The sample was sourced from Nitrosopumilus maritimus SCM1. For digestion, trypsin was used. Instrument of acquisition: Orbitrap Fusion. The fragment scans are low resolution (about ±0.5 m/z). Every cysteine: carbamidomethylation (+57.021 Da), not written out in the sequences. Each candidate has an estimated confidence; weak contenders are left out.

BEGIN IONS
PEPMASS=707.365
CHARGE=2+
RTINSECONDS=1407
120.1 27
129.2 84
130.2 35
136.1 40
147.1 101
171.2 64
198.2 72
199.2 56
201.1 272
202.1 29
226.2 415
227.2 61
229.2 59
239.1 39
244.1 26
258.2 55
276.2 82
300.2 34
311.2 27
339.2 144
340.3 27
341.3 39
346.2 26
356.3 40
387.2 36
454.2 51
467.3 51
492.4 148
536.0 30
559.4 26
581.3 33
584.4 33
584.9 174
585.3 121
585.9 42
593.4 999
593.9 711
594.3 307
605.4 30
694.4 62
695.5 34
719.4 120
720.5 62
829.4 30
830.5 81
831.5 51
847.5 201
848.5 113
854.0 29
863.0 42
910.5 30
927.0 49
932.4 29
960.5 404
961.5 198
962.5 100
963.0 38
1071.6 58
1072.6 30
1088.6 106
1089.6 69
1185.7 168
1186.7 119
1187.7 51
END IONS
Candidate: DLPQIQNISEEK
Probability: 99%
Share of listed intensity explained: 54% | Precursor neutral mass: 1412.715 Da | Stretches of unproven order: D1-L2, S9-E10
Peak assignments:
147.1 y(1)
276.2 y(2)
492.4 y(4)
605.4 y(5)
719.4 y(6)
847.5 y(7)
960.5 y(8)
1088.6 y(9)
1185.7 y(10)
593.4 y(10)++
229.2 b(2)
454.2 b(4)
695.5 b(6)
129.2 y(1)-H2O
258.2 y(2)-H2O
387.2 y(3)-H2O
829.4 y(7)-H2O
830.5 y(7)-NH3
1071.6 y(9)-NH3
201.1 a(2)
720.5 y(6) M+1
831.5 y(7)-NH3 M+1
848.5 y(7) M+1
961.5 y(8) M+1
1072.6 y(9)-NH3 M+1
1089.6 y(9) M+1
1186.7 y(10) M+1